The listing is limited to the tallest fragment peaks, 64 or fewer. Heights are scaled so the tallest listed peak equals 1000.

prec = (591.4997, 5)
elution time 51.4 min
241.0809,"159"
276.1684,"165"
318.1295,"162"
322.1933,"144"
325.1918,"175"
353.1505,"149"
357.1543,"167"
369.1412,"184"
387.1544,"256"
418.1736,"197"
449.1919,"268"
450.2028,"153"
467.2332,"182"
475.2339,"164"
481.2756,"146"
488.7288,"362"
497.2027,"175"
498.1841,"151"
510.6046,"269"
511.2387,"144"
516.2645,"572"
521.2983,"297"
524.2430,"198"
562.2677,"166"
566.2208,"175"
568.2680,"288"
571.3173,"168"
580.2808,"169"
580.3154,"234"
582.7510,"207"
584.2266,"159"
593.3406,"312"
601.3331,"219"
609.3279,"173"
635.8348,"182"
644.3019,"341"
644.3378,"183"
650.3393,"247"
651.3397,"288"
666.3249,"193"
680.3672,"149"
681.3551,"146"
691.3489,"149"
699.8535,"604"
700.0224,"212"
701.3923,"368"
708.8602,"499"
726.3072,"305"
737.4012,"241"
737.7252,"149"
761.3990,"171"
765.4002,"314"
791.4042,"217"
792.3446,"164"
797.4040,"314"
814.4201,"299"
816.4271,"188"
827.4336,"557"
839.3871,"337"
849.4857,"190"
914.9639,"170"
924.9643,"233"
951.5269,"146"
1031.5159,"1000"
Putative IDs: {"QEEQSAAIHISETLEQKPHFESSTVK": "good"}
Chemical formula: C127H201N35O46
Theoretical neutral mass: 2952.4465 Da
Mass error: +5.3 ppm
Explained intensity: 47%
Bond coverage: 10 of 25
Organism: Homo sapiens
Measured neutral mass: 2952.462 Da
Order not fixed by the main ion series: Q1-E3, Q4-A7, I8-T13, P18-H19, S22-K26
Interpreted peaks:
241.0809,"159" (b2-NH3)
276.1684,"165" (unknown)
318.1295,"162" (internal SET)
322.1933,"144" (unknown)
325.1918,"175" (unknown)
353.1505,"149" (unknown)
357.1543,"167" (unknown)
369.1412,"184" (b3-H2O)
387.1544,"256" (b3)
418.1736,"197" (unknown)
449.1919,"268" (unknown)
450.2028,"153" (unknown)
467.2332,"182" (unknown)
475.2339,"164" (unknown)
481.2756,"146" (unknown)
488.7288,"362" (b9-H2O 2+)
497.2027,"175" (b4-H2O)
498.1841,"151" (b4-NH3)
510.6046,"269" (y13 3+)
511.2387,"144" (unknown)
516.2645,"572" (y9 2+)
521.2983,"297" (y5)
524.2430,"198" (unknown)
562.2677,"166" (unknown)
566.2208,"175" (unknown)
568.2680,"288" (unknown)
571.3173,"168" (unknown)
580.2808,"169" (unknown)
580.3154,"234" (y10 2+)
582.7510,"207" (unknown)
584.2266,"159" (b5-H2O)
593.3406,"312" (unknown)
601.3331,"219" (unknown)
609.3279,"173" (unknown)
635.8348,"182" (y11-NH3 2+)
644.3019,"341" (unknown)
644.3378,"183" (y11 2+)
650.3393,"247" (y6)
651.3397,"288" (unknown)
666.3249,"193" (unknown)
680.3672,"149" (unknown)
681.3551,"146" (unknown)
691.3489,"149" (unknown)
699.8535,"604" (y12-H2O 2+)
700.0224,"212" (unknown)
701.3923,"368" (unknown)
708.8602,"499" (y12 2+)
726.3072,"305" (b7-H2O)
737.4012,"241" (y19 3+)
737.7252,"149" (unknown)
761.3990,"171" (unknown)
765.4002,"314" (y13 2+)
791.4042,"217" (unknown)
792.3446,"164" (unknown)
797.4040,"314" (y7)
814.4201,"299" (unknown)
816.4271,"188" (unknown)
827.4336,"557" (unknown)
839.3871,"337" (b8-H2O)
849.4857,"190" (unknown)
914.9639,"170" (y16-H2O 2+)
924.9643,"233" (unknown)
951.5269,"146" (unknown)
1031.5159,"1000" (y9)

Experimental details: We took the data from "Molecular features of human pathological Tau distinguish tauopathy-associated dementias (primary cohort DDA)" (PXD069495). Source species: Homo sapiens. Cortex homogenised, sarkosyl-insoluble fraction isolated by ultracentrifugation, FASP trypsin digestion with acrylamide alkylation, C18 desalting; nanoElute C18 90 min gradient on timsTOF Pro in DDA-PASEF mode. Sample conditions: material: cerebral cortex; clinical group: chronic traumatic encephalopathy; extract: sarkosyl-insoluble fraction. The digestion used trypsin. Source instrument: timsTOF Pro.